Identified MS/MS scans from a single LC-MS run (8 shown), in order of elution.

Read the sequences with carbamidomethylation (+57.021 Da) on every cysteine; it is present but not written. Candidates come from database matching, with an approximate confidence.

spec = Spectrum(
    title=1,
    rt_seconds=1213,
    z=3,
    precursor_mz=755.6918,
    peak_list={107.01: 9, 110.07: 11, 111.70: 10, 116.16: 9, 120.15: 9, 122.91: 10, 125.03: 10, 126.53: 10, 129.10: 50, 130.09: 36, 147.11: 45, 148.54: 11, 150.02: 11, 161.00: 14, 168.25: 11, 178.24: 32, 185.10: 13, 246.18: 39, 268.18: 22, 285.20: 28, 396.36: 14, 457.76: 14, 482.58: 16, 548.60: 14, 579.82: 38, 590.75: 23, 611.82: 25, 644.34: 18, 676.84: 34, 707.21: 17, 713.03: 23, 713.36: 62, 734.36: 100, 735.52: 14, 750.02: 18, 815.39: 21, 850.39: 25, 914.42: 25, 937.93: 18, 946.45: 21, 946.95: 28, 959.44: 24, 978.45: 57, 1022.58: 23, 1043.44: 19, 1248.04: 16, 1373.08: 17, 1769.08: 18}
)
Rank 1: KRPVKM[Oxidation]DVDHEYDM[Oxidation]NEVK
Conf.: fairly confident
Precursor mass error: -1.3 ppm; Cleavages seen: 6 of 17
Fragment assignments: p-CH4SO 3+ 734.36, y1-H2O 129.10, y1 147.11, y2 246.18, y1-NH3 130.09, b2 285.20, b10 2+ 611.82, y7-CH4SO 850.39, y9 2+ 590.75, b2-NH3 268.18, b13 2+ 815.39, y8 1043.44, p-NH3 3+ 750.02, immonium H 110.07

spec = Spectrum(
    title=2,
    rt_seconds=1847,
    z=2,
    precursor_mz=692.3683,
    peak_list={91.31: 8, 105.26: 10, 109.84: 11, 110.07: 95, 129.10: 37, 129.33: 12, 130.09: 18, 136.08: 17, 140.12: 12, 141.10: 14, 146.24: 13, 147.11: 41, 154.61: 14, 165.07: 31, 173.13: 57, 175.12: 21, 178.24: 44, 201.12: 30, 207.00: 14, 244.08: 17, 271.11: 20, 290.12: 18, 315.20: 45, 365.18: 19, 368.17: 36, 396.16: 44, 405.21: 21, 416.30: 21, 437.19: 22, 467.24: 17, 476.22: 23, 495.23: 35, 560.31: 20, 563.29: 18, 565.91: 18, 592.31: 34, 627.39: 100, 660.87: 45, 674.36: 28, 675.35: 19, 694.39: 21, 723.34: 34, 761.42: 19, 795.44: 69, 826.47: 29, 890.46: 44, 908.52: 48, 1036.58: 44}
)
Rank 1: SLM[Oxidation]QLTYDRLK
Conf.: confident
Precursor mass error: -0.5 ppm; Cleavages seen: 7 of 10
Fragment assignments: y6 795.44, a2 173.13, y7 908.52, y8 1036.58, y1 147.11, y1-H2O 129.10, y9 2+ 592.31, b2 201.12, b4 476.22, y3 416.30, y5 694.39, y9-CH4SO 2+ 560.31, y1-NH3 130.09, immonium Y 136.08

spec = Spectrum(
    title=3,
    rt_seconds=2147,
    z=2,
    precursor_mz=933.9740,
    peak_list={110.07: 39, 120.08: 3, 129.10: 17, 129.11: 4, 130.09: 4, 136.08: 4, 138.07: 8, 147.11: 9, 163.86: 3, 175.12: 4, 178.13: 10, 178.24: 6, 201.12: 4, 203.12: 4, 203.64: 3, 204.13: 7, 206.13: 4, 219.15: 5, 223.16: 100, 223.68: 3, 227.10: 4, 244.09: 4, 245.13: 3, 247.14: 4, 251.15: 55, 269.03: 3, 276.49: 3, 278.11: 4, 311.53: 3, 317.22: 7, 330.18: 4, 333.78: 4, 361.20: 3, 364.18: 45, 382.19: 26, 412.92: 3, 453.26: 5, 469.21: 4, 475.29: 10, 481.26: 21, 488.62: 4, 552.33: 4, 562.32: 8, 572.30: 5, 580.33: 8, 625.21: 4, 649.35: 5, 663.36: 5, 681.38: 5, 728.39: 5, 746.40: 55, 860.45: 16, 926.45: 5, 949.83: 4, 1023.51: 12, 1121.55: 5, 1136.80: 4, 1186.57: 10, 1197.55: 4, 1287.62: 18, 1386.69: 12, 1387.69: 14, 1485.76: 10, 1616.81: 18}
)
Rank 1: HIMVVTYYNPSSGTGIK
Conf.: confident
Precursor mass error: -0.6 ppm; Cleavages seen: 13 of 16
Fragment assignments: a2 223.16, y8 746.40, b2 251.15, b3-H2O 364.18, immonium H 110.07, b3 382.19, b4 481.26, y15 1616.81, y12 1287.62, y1-H2O 129.10, y9 860.45, y13 isotope 1387.69, y10 1023.51, y13 1386.69, y14 1485.76, y11 1186.57, y5 475.29, y1 147.11, b5 580.33, y6 562.32, y3 317.22, y7 649.35, b9 1121.55, b6 681.38, a4 453.26, y8-H2O 728.39, b6-H2O 663.36, int. VT 201.12, immonium Y 136.08, int. MVV 330.18, a5 552.33, y1-NH3 130.09, int. YN 278.11, int. IM 245.13

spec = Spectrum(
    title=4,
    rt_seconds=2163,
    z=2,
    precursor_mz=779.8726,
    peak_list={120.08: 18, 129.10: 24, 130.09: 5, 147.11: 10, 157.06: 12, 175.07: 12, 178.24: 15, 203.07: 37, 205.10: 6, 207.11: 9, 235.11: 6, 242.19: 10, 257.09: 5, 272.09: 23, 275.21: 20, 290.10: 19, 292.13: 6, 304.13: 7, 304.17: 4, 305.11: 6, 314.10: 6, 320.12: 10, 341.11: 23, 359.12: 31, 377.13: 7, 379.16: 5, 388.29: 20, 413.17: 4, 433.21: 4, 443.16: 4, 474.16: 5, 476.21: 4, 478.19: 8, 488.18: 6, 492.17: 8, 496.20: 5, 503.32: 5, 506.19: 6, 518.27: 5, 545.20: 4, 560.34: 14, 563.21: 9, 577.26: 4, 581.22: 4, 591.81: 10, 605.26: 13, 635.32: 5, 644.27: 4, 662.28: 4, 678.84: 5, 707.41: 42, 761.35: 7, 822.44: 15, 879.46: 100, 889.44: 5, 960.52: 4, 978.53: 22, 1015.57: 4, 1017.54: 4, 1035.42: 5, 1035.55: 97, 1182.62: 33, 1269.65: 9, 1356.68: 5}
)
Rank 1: SDSSFGVGDFGDLKK
Conf.: confident
Precursor mass error: -0.3 ppm; Cleavages seen: 13 of 14
Fragment assignments: y8 879.46, y10 1035.55, y6 707.41, b2 203.07, y11 1182.62, b4-H2O 359.12, y1-H2O 129.10, b3-H2O 272.09, y9 978.53, y3 388.29, y2 275.21, b3 290.10, immonium F 120.08, y7 822.44, y5 560.34, a2 175.07, int. GDF 320.12, y11 2+ 591.81, int. LK 242.19, y1 147.11, b6-H2O 563.21, y12 1269.65, int. SF-CO 207.11, b4 377.13, int. SF 235.11, int. SFG 292.13, int. FG 205.10, b5-H2O 506.19, y13 1356.68, int. SSFG 379.16, y12 2+ 635.32, y13 2+ 678.84, y4 503.32, y10 2+ 518.27, y1-NH3 130.09, y9-H2O 960.52, b7-H2O 662.28, b6 581.22, int. FGDL 433.21, y10-H2O 1017.54, int. FGV 304.17

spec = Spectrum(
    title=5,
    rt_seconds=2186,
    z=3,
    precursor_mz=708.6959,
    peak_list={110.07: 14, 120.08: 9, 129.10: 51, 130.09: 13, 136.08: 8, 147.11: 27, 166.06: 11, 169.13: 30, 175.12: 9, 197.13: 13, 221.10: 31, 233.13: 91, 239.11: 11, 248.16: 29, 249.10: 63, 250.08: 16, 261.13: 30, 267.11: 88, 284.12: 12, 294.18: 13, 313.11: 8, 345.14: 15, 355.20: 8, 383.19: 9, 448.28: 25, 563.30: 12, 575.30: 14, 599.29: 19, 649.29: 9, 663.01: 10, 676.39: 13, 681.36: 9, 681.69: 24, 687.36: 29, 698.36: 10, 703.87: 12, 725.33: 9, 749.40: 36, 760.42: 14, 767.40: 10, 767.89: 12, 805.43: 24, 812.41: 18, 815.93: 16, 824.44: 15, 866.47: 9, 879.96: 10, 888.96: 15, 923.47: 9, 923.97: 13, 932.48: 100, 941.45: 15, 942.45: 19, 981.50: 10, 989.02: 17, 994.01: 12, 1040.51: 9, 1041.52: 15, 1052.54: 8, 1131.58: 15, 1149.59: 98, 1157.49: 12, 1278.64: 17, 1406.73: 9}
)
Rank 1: M[Oxidation]LSEQLKESEKEIDSLTK
Conf.: confident
Precursor mass error: -0.4 ppm; Cleavages seen: 14 of 17
Fragment assignments: y16 2+ 932.48, y10 1149.59, a2 233.13, y1-H2O 129.10, b2 261.13, p-CH4SO 3+ 687.36, y2 248.16, y1 147.11, y4 448.28, y7 805.43, y11 1278.64, y17 2+ 989.02, y14-NH3 2+ 815.93, y14 2+ 824.44, int. SEQ 345.14, y15 2+ 888.96, y10-H2O 1131.58, y10 2+ 575.30, y13 2+ 760.42, y1-NH3 130.09, y6 676.39, b2-CH4SO 197.13, y16-NH3 2+ 923.97, y12 2+ 703.87, y5 563.30, y15-H2O 2+ 879.96, y12 1406.73, y16-H2O 2+ 923.47

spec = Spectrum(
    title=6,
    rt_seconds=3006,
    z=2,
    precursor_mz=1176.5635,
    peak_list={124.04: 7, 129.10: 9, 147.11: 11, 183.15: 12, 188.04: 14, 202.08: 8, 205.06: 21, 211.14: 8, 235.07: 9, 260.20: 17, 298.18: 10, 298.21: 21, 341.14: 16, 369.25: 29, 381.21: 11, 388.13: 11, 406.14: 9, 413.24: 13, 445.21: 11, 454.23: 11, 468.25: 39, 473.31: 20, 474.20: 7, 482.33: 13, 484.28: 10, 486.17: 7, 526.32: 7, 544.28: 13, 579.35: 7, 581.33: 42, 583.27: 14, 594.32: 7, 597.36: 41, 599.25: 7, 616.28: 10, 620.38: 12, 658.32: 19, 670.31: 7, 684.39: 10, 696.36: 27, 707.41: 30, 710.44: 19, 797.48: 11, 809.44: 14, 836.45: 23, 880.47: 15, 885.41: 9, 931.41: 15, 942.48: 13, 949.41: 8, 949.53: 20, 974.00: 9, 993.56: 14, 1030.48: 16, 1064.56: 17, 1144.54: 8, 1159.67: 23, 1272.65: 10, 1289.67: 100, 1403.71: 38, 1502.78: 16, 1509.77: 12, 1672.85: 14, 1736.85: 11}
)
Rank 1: GM[Oxidation]SNPLSM[Oxidation]VNPQDIESFNVLK
Conf.: confident
Precursor mass error: -0.5 ppm; Cleavages seen: 14 of 20
Fragment assignments: y11 1289.67, y12 1403.71, y6 707.41, y7 836.45, b2 205.06, y8 949.53, y4 473.31, int. PLSM[Oxidation]VN 658.32, y2 260.20, y9 1064.56, int. PQD 341.14, y13 1502.78, int. PQDIE 583.27, y15-CH4SO 1672.85, int. PLSM[Oxidation]V 544.28, int. PL-CO 183.15, y5 620.38, b4-H2O 388.13, int. PLSM[Oxidation] 445.21, int. PQDI 454.23, y15 1736.85, y1 147.11, int. PLS 298.18, b6 616.28, y11-NH3 1272.65, b9-CH4SO 885.41, y1-H2O 129.10, y17 2+ 974.00, int. M[Oxidation]S 235.07, b4 406.14, int. SN 202.08, int. PL 211.14, b9 949.41, int. PQDIES 670.31, b6-NH3 599.25, b5-NH3 486.17

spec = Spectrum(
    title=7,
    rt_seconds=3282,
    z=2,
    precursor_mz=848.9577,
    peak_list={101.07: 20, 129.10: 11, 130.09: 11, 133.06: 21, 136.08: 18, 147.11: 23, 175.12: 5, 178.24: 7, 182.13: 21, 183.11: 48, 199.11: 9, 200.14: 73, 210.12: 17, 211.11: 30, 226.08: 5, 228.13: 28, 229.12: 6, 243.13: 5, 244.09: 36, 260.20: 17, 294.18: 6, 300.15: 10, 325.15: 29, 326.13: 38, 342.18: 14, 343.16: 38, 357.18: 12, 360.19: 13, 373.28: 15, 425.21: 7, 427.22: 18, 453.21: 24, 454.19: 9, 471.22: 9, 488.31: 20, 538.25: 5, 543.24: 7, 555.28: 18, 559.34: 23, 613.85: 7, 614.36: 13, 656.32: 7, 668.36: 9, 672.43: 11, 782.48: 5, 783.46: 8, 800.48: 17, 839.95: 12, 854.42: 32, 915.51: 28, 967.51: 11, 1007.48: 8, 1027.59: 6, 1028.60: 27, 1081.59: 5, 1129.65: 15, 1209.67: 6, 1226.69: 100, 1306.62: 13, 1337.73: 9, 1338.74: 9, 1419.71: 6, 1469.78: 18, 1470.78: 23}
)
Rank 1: QVDQPTLDQLADLLK
Conf.: confident
Precursor mass error: -2.0 ppm; Cleavages seen: 13 of 14
Fragment assignments: y11 1226.69, a2 200.14, b3 343.16, b3-NH3 326.13, int. DQ 244.09, b2-NH3 211.11, b3-H2O 325.15, b2 228.13, y8 915.51, y9 1028.60, b4-H2O 453.21, y5 559.34, y13 isotope 1470.78, y1 147.11, a1 101.07, y4 488.31, int. PTLDQ 555.28, int. PTLD 427.22, y13 1469.78, y7 800.48, b2-H2O 210.12, y2 260.20, y3 373.28, y10 1129.65, b12-H2O 1306.62, p-H2O 2+ 839.95, int. LDQ 357.18, y1-H2O 129.10, y6 672.43, y1-NH3 130.09, int. LAD 300.15, y12-NH3 isotope 1338.74, b4 471.22, int. PTLDQL 668.36, y12-NH3 1337.73, b4-NH3 454.19, int. PT 199.11, y7-NH3 783.46, b9-H2O 1007.48, y11 2+ 613.85, y11-NH3 1209.67, int. LD 229.12, b13-H2O 1419.71, y7-H2O 782.48

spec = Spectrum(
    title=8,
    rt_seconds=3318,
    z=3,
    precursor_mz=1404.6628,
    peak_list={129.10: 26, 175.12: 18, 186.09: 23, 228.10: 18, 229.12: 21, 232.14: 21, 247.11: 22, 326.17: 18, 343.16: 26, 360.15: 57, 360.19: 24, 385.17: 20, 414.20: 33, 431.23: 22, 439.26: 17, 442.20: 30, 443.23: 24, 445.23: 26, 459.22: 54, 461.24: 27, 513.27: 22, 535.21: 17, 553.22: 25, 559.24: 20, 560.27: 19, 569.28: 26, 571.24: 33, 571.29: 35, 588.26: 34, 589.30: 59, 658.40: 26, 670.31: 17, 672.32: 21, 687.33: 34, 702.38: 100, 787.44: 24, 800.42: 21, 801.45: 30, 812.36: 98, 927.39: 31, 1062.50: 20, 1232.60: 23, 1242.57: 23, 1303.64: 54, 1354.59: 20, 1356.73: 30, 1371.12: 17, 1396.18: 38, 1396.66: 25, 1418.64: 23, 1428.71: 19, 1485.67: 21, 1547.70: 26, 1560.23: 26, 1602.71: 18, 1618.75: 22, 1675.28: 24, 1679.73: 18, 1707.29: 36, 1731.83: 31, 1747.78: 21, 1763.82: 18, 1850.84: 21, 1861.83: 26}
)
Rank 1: SSANVEVLTQDVDIAADEAQKLTFTFSKM[Oxidation]EDGGEYCVK
Conf.: fairly confident
Precursor mass error: +2.5 ppm; Cleavages seen: 10 of 37
Fragment assignments: y7 812.36, b4 360.15, b5 459.22, b6 588.26, b7 687.33, int. ANVE 414.20, b6-NH3 571.24, y8 927.39, b5-NH3 442.20, y4 569.28, int. NVE 343.16, y1-H2O 129.10, y21 2+ 1242.57, a5 431.23, b8 800.42, y12-CH4SO 1354.59, a6 560.27, b3-H2O 228.10, y14-CH4SO 1602.71, b7-NH3 670.31, y24 2+ 1371.12

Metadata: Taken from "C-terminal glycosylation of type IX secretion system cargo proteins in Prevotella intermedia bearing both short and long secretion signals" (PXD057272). Sample species: Prevotella intermedia ATCC 25611 = DSM 20706. Experimental condition: strain: ATCC 25611; medium: brain-heart infusion and tryptic soy broth with hemin, vitamin K and cysteine; time: 24 h growth. Enzyme used for proteolysis: trypsin. Note that the instrument was Orbitrap Fusion Lumos.